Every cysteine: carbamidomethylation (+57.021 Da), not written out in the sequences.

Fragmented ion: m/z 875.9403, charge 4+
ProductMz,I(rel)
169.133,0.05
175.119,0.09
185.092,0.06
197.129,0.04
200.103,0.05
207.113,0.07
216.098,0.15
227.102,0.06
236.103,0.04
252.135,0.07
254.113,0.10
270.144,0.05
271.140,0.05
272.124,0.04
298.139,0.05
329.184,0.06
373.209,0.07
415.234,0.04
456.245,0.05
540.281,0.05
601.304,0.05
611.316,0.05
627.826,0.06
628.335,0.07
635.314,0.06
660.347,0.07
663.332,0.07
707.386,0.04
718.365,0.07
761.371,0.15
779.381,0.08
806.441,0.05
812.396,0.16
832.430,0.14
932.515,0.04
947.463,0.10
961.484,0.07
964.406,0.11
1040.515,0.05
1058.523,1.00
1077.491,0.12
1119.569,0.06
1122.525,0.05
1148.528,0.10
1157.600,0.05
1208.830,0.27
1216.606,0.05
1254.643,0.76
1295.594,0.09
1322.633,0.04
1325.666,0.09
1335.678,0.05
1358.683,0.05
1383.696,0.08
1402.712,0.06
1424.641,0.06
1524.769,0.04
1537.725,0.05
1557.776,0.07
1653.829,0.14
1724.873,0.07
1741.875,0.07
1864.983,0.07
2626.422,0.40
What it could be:
1) FSPSSIAPAPQHSELSPATAAQAPVPEATGGAGDKR	0.90
Modifications: none | Chemical formula: C151H238N44O52 | Explained intensity: 55% | Backbone bonds with an ion: 10 of 35 | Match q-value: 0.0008 | Residues the ladder does not order: F1-S16, P17-A20, A21-Q22, A28-T29, G30-K35
Marked peaks:
169.133,int(PV-CO)
175.119,y1
185.092,int(SP)
197.129,int(PV)
200.103,int(AQ)
207.113,a2
216.098,int(TGG)
227.102,int(PE)
252.135,int(PAT-H2O)
254.113,int(SPS-H2O)
270.144,int(PAT)
271.140,int(AAQ)
272.124,int(SPS)
298.139,int(PEA)
456.245,int(PSSIA)
540.281,int(PATAAQ)
601.304,b6-H2O
627.826,y13++
660.347,y7
663.332,y14++
718.365,y15-H2O++
832.430,y9
961.484,y10
1040.515,y11-H2O
1058.523,y11
1157.600,y12
1254.643,y13
1325.666,y14
1524.769,y16
1864.983,y20

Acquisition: The sample comes from Cricetulus griseus. Sample conditions: strain: CHO cells; material: cells; extract: membrane fraction. The proteins had been digested by trypsin. Mass spectrometer used: Q Exactive HF. The software merged each recognised isotope cluster into one peak at charge 1.